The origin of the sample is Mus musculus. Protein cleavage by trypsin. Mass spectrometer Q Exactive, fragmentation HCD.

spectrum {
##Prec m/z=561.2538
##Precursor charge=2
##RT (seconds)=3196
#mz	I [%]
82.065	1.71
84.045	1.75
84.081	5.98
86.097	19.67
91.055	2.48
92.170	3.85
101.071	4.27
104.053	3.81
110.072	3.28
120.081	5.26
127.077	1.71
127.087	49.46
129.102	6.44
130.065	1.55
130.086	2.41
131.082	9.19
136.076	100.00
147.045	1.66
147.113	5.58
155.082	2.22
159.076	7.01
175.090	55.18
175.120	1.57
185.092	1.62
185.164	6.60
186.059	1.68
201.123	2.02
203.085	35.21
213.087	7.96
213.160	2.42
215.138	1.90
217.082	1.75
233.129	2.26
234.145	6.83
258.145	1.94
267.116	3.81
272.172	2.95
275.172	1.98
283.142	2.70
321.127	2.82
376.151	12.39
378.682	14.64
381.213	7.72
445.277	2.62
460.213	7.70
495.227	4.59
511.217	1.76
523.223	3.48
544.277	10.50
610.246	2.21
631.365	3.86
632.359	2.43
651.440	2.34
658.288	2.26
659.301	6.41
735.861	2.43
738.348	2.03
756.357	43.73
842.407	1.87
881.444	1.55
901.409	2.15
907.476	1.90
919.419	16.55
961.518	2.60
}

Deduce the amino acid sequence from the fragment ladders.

The precursor appears at m/z 561.2538 with charge 2+; its neutral mass is 1120.493 Da.

From the C-terminus, the y series, with water plus one proton (19.018) as its origin:
y1 147.113: +128.095 = K
y2 234.145: +87.032 = S
y3 381.213: +147.068 = F
y4 544.277: +163.064 = Y
y5 659.301: +115.024 = D
y6 756.357: +97.056 = P
y7 919.419: +163.062 = Y
From: last y ion; to: whole peptide (MH+); difference: 202.08 = perhaps A + M, or T + T (order unknown)

Result: [gap 202.08]YPDYFSK, incomplete where a mass is shown.

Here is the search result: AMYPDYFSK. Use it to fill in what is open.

202.08: AM, 202.078 by calculation
Calculated mass 1120.490 Da; observed 1120.493 Da.

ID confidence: 99%
Annotation: 84.081: imm. K-NH3 | 104.053: imm. M | 120.081: imm. F | 129.102: y1-H2O+ | 130.086: y1-NH3+ | 136.076: imm. Y | 147.113: y1+ | 175.090: a2+ | 185.092: internal PD-CO | 203.085: b2+ | 213.087: internal PD | 234.145: y2+ | 376.151: internal YPD | 378.682: y6++ | 381.213: y3+ | 460.213: y7++ | 544.277: y4+ | 610.246: internal PDYFS | 659.301: y5+ | 738.348: y6-H2O+ | 756.357: y6+ | 901.409: y7-H2O+ | 919.419: y7+